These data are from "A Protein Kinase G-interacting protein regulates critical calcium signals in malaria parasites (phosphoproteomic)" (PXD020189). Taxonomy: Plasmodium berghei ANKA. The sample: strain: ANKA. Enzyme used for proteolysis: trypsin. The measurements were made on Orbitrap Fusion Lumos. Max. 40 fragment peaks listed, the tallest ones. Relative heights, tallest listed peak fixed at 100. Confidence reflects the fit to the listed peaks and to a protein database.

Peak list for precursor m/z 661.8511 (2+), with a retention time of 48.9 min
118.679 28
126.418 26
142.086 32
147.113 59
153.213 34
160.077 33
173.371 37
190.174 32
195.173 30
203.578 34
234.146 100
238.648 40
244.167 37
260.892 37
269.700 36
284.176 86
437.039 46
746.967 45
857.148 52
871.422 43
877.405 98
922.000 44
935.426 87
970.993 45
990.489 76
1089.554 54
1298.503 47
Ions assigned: 147.11 y1 +K, 234.15 y2 +S, 877.41 b8, 990.49 b9 +I, 1089.55 b10 +V
Best candidate: [Gln->pyro-Glu]-QVVHDSDIIVSK - fairly confident, 90%
PTMs: cyclisation to pyroglutamate on the N-terminus
Molecular formula: C58H95N15O20
Theoretical neutral mass: 1321.6878 Da
Error: -0.1 ppm
Share of listed intensity explained: 29%
Bond coverage: 4 of 11
Protein: Phospholipid-transporting ATPase, putative (PBANKA_1438300, A0A509B0P7)
Neutral mass: 1321.688 Da
Stretches of unproven order: Q1-I8